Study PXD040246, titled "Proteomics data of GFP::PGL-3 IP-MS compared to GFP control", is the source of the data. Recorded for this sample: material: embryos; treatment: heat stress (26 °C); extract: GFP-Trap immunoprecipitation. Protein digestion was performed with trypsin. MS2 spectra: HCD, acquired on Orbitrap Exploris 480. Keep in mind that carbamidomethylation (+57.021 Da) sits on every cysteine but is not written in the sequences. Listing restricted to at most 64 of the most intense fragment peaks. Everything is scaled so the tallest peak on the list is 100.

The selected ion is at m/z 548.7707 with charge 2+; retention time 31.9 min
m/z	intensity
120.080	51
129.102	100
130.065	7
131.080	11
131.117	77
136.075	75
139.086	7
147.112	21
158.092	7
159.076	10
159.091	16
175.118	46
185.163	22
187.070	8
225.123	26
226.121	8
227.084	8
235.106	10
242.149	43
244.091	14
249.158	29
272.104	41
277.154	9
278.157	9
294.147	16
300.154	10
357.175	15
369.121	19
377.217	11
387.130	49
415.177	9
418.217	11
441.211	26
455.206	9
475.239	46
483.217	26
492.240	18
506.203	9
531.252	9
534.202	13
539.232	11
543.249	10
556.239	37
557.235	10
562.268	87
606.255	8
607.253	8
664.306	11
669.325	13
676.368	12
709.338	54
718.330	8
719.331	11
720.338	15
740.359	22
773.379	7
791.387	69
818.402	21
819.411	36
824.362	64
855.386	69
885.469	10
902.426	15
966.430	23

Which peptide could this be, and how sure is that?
{"LQDAIDFM[+15.9949]K": "firm"}

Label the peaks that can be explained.
120.080 immonium F, 129.102 y1-H2O+, 147.112 y1+, 225.123 b2-NH3+, 242.149 b2+, 294.147 y2+, 300.154 DAI internal, 357.175 b3+, 377.217 y3-CH4SO+, 415.177 DAID internal, 441.211 y3+, 483.217 y8-H2O++, 492.240 y4-CH4SO+, 556.239 y4+, 669.325 y5+, 740.359 y6+, 791.387 y7-CH4SO+, 855.386 y7+

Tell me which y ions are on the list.
y1, y2, y3, y4, y5, y6 and y7.

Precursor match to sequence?
The deviation from the calculated m/z of 548.7708 is -0.2 ppm.

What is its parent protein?
U6 snRNA-specific terminal uridylyltransferase (usip-1, Q23652), residues 108 to 116.

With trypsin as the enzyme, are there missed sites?
There are none.